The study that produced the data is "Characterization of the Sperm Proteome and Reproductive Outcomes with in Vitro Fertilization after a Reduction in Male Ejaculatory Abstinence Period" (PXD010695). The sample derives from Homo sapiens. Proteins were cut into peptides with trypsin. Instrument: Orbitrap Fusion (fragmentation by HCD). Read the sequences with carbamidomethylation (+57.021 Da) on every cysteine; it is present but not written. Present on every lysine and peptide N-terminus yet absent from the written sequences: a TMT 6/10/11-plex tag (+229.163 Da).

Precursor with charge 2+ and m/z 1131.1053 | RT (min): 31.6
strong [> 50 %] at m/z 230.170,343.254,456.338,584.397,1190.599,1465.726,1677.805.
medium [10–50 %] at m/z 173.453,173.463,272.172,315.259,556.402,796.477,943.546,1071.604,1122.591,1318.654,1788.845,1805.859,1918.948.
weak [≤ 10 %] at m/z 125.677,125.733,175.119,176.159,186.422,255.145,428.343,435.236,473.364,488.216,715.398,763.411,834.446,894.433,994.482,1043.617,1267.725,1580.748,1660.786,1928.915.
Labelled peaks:
* 175.119 = y1
* 230.170 = intact tag
* 255.145 = y2-NH3
* 272.172 = y2
* 315.259 = a1
* 343.254 = b1
* 428.343 = a2
* 435.236 = y3
* 456.338 = b2
* 488.216 = internal QPDF
* 556.402 = a3
* 584.397 = b3
* 763.411 = y6
* 796.477 = b5
* 834.446 = y7
* 894.433 = y15-H2O++
* 943.546 = b6
* 994.482 = y8
* 1071.604 = b7
* 1122.591 = prec-NH3++
* 1190.599 = y10
* 1267.725 = b9
* 1318.654 = y11
* 1465.726 = y12
* 1580.748 = y13
* 1660.786 = y14-NH3
* 1677.805 = y14
* 1788.845 = y15-NH3
* 1805.859 = y15
* 1918.948 = y16
Proposed peptide: LLQPDFQPVCASQLYPR
Assignment confidence: high, 99%
Elemental formula: C100[13C]4H162N25[15N]O28S
Calculated monoisotopic mass: 2260.1877 Da
Error: +3.7 ppm
Protein's organism: Homo sapiens
Measured neutral mass: 2260.196 Da
Order not fixed by the main ion series: P8-V9, S12-L14